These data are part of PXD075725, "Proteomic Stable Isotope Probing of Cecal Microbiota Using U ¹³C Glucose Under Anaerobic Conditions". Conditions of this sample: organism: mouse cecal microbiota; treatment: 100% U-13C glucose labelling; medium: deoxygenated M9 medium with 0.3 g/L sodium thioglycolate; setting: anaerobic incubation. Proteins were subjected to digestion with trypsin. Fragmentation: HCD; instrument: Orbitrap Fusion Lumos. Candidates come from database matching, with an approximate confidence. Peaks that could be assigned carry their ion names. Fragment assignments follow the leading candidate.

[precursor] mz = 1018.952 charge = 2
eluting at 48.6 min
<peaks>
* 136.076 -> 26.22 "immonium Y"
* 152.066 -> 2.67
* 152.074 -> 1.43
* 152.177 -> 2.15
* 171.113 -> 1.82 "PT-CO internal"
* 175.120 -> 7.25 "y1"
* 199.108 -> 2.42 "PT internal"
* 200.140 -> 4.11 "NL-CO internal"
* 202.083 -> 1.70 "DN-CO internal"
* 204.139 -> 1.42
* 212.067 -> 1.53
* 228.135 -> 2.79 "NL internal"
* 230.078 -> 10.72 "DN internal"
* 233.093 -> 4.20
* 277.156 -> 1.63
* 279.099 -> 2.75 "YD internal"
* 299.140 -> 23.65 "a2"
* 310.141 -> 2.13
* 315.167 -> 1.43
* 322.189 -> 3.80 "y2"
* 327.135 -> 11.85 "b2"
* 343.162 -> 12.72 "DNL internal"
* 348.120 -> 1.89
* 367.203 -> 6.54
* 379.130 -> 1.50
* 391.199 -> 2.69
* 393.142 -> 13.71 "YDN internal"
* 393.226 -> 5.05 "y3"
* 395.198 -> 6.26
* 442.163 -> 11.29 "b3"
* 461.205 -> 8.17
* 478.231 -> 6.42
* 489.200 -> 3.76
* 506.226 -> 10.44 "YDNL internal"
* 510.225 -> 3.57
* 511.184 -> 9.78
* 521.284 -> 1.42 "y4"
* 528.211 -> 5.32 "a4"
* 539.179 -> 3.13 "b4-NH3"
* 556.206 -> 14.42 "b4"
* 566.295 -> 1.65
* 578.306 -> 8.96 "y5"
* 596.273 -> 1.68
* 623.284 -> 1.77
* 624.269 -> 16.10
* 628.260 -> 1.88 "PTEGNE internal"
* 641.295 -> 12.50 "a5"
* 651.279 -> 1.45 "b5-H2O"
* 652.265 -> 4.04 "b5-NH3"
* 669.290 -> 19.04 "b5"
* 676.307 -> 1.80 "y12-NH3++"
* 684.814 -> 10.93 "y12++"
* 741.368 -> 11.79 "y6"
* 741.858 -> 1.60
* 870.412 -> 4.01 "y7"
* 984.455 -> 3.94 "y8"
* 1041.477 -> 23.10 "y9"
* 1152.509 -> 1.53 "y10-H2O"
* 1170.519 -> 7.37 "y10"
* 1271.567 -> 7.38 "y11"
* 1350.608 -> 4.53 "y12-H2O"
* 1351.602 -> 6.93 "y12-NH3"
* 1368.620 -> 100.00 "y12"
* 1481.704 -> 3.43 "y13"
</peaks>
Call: YYDNLPTEGNEYGQAFR [very strong]
Mods: none | Monoisotopic mass: 2035.8912 Da | Explained intensity: 82% | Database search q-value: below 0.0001 | Measured neutral mass: 2035.889 Da | Residues the ladder does not order: none